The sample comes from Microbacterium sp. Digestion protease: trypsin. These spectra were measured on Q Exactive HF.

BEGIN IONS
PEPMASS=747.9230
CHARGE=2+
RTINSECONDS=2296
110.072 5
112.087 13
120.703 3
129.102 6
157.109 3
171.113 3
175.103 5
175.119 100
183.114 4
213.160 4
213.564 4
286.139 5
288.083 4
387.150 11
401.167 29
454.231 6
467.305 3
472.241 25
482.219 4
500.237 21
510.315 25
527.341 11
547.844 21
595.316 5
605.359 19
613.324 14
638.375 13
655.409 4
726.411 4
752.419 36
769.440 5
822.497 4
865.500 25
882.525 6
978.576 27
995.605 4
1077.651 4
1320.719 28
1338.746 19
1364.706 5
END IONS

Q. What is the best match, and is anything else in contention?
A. LGDDVLLNQPVRR
Certainty: confident, 99%

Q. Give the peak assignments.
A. 112.087 -> Imm-R-NH3; 157.109 -> y1-H2O; 171.113 -> b2; 175.119 -> y1; 213.160 -> internal VL; 286.139 -> b3; 288.083 -> internal GDD; 387.150 -> internal GDDV; 401.167 -> b4; 472.241 -> a5; 482.219 -> b5-H2O; 500.237 -> b5; 510.315 -> y4-NH3; 527.341 -> y4; 547.844 -> y9++; 595.316 -> b6-H2O; 605.359 -> y10++; 613.324 -> b6; 638.375 -> y5-NH3; 655.409 -> y5; 726.411 -> b7; 752.419 -> y6-NH3; 769.440 -> y6; 865.500 -> y7-NH3; 882.525 -> y7; 978.576 -> y8-NH3; 995.605 -> y8; 1077.651 -> y9-NH3; 1320.719 -> b12; 1364.706 -> y12-NH3